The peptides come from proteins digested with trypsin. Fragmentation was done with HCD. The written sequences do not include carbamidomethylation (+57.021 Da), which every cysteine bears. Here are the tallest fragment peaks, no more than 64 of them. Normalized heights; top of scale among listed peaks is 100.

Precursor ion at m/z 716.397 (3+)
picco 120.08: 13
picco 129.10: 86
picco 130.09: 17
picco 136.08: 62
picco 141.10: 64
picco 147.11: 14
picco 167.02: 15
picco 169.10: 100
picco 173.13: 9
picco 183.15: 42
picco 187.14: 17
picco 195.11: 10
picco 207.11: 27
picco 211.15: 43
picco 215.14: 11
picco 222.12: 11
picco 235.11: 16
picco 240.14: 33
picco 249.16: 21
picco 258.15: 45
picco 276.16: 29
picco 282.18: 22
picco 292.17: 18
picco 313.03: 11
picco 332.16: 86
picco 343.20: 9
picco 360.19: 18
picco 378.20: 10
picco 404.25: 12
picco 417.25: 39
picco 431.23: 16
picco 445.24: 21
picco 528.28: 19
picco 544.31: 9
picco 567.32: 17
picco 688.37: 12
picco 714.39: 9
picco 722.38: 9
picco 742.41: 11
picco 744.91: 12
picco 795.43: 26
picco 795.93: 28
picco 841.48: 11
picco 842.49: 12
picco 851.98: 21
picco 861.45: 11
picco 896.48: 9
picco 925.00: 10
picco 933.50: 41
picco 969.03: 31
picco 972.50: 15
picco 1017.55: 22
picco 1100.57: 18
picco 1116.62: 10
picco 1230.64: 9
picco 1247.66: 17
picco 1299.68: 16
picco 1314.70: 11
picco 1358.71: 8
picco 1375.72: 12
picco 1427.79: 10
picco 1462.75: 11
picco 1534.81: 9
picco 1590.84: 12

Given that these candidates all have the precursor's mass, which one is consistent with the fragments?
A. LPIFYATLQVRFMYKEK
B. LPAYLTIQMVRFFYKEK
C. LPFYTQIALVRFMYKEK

B, which is LPAYLTIQMVRFFYKEK.

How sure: almost certain
What each peak is:
| m/z | ion |
|---|---|
| 120.08 | imm. F |
| 129.10 | y_1-H2O |
| 130.09 | y_1-NH3 |
| 136.08 | imm. Y |
| 141.10 | int. PA-CO |
| 147.11 | y_1 |
| 169.10 | int. PA |
| 183.15 | a_2 |
| 187.14 | int. LT-CO |
| 207.11 | int. AY-CO |
| 211.15 | b_2 |
| 215.14 | int. LT |
| 235.11 | int. AY |
| 258.15 | y_2-H2O |
| 276.16 | y_2 |
| 282.18 | b_3 |
| 292.17 | int. YK |
| 332.16 | int. PAY |
| 343.20 | int. TIQ |
| 360.19 | int. YLT-H2O |
| 378.20 | int. YLT |
| 404.25 | y_3 |
| 417.25 | a_4 |
| 431.23 | y_6++ |
| 445.24 | b_4 |
| 567.32 | y_4 |
| 688.37 | y_10++ |
| 714.39 | y_5 |
| 744.91 | y_11++ |
| 795.43 | y_12++ |
| 795.93 | y_12++ isotope |
| 851.98 | y_13++ |
| 861.45 | y_6 |
| 933.50 | y_14++ |
| 969.03 | y_15++ |
| 1017.55 | y_7 |
| 1116.62 | y_8 |
| 1230.64 | y_9-NH3 |
| 1247.66 | y_9 |
| 1375.72 | y_10 |